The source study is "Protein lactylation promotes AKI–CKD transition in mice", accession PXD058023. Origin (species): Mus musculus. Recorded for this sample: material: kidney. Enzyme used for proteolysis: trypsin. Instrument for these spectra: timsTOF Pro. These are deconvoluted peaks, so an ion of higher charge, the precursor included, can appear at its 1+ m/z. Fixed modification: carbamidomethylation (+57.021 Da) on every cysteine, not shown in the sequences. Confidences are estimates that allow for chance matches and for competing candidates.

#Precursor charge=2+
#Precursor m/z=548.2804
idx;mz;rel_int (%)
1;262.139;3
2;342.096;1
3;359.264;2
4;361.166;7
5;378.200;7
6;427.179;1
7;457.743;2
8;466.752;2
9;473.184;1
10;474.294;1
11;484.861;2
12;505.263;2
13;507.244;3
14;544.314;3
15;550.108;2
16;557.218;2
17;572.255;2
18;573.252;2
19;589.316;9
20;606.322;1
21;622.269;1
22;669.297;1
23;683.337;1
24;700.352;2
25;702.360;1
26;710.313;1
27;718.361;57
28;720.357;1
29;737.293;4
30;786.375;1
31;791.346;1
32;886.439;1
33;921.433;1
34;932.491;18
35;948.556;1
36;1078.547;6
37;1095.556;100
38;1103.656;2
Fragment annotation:
359.264 → y3 +LVK
474.294 → y4 +D
589.316 → y5 +D
718.361 → y6 +E
932.491 → y7 +K(hib)
466.752 → y7++
378.200 → b2 +YK(hib)
507.244 → b3 +E
622.269 → b4 +D
737.293 → b5 +D
700.352 → y6-H2O
457.743 → y7-H2O++
1095.556 → precursor
473.184 → EDDL internal
Possible sequences:
  YK(hib)EDDLVK 90%
Mods: hydroxyisobutyrylation on K2
Matched intensity: 81%
Cleavages seen: 5 of 7
Protein: Mechanosensitive cation channel TMEM63B (Tmem63b, Q3TWI9)
Order taken from the database: L6-K8